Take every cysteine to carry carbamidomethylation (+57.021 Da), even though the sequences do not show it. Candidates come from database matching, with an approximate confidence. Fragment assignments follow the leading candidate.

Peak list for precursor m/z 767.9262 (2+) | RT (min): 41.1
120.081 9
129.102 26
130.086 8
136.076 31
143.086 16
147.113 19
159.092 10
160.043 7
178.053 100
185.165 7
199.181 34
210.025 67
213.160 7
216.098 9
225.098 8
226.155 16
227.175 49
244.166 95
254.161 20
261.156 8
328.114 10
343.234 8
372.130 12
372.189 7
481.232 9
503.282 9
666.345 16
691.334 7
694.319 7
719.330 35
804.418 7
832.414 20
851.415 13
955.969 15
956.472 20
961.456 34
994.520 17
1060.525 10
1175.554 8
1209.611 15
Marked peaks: 129.102 y1-18 | 130.086 y1-17 | 136.076 imm. Y | 147.113 y1 | 199.181 a2 | 216.098 int GAS | 227.175 b2 | 261.156 y2 | 372.189 y3-18 | 503.282 y4 | 666.345 y5 | 994.520 y9 | 1209.611 y11
Peptide call: LLVSQGASIYIENK (0.99)
PTMs: none
Cleavages seen: 7 of 13
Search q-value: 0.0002
Protein: 26S proteasome non-ATPase regulatory subunit 10 (PSMD10, O75832)
Residues: 190-203
Species: Homo sapiens
Neutral mass: 1533.838 Da
Order not fixed by the main ion series: S4-Q5, G6-I9, I11-E12

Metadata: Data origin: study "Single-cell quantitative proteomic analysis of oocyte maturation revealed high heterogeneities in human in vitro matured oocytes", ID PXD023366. The analysed material came from Homo sapiens. Conditions of this sample: material: oocyte (single cell); time: metaphase II; treatment: in vitro maturation. Proteolytic enzyme: trypsin. Fragment spectra were generated by HCD and measured on Q Exactive HF.